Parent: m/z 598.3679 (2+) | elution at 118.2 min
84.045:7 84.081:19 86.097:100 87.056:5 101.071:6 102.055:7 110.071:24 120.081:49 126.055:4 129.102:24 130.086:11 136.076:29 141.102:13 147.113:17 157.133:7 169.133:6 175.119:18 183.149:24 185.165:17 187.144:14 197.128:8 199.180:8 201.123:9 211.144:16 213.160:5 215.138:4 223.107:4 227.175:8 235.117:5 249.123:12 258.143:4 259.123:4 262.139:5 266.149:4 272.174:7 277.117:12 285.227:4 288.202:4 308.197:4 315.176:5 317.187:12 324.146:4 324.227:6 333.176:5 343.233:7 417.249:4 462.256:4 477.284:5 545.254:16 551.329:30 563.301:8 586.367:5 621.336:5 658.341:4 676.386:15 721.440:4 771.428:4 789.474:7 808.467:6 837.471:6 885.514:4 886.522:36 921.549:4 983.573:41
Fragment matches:
- 175.119: y1+
- 288.202: y2+
- 789.474: y7+
- 886.522: y8+
- 983.573: y9+
- 213.160: b2+
- 185.165: a2+
- 258.143: internal GLS
- 308.197: internal LPP
- 86.097: immonium L/I
Candidates, best first:
- VLPPGLSMILR (95%)
Modified residues: none | Mass error: +4.5 ppm | Share of listed intensity explained: 30% | Bond coverage: 5 of 10 | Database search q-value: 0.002 | Neutral mass: 1194.721 Da | Residues the ladder does not order: V1-L2, G5-I9

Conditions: Organism(s): Schistosoma mansoni. Sample details: material: male head; time: adult, 45 days after mouse infection; sex: male. The proteins underwent trypsin digestion.